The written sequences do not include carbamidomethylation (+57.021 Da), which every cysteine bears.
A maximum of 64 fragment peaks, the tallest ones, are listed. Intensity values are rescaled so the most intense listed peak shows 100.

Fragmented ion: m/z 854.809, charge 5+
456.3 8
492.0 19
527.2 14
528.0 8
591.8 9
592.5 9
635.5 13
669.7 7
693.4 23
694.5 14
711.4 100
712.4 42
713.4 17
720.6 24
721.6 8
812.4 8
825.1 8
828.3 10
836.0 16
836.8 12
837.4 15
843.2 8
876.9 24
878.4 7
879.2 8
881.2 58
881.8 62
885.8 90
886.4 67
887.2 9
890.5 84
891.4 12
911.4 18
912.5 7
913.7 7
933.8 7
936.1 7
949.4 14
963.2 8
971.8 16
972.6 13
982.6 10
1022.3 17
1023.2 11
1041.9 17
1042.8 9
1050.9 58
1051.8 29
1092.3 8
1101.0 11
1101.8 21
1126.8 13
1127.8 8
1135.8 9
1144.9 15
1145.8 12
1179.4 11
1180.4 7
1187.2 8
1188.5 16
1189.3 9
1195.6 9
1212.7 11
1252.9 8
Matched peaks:
- 878.4: y15++
- 1050.9: y18++ +GTW
- 1144.9: y20++ +ST
- 1188.5: y21++ +S
- 1252.9: y22++ +E
- 711.4: b7+
- 693.4: b7-H2O+
- 712.4: b7+ isotope
Candidates:
  MTPQPGVPPEECGAAVAAESSTGTWTTVWTDGLTSLDRYK selected as M+3 | 90%
Modifications: only the fixed ones
Elemental formula: C185H284N48O64S2
Calculated monoisotopic mass: 4265.9885 Da
Share of listed intensity explained: 22%
Backbone bonds with an ion: 6 of 39
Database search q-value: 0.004
Source protein: Ribulose bisphosphate carboxylase large chain (rbcL, A0A218N8A3)
Position in protein: 42-81
Species: Chlamydomonas reinhardtii
Residues the ladder does not order: M1-V7, P8-A18, S21-T22, G23-W25, T26-K40

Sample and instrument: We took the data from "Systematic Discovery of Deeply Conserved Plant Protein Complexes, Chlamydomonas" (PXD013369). The sample was taken from Chlamydomonas reinhardtii. Recorded for this sample: run type: fraction series; strain: UTEX 2337 (cell wall-less); material: whole cells; extract: nuclear extract (CelLytic PN kit); method: size exclusion fractionation (BioSep-SEC-s4000), Orbitrap Fusion; fraction: 27. Protease: trypsin. The fragment scans are low resolution (about ±0.5 m/z).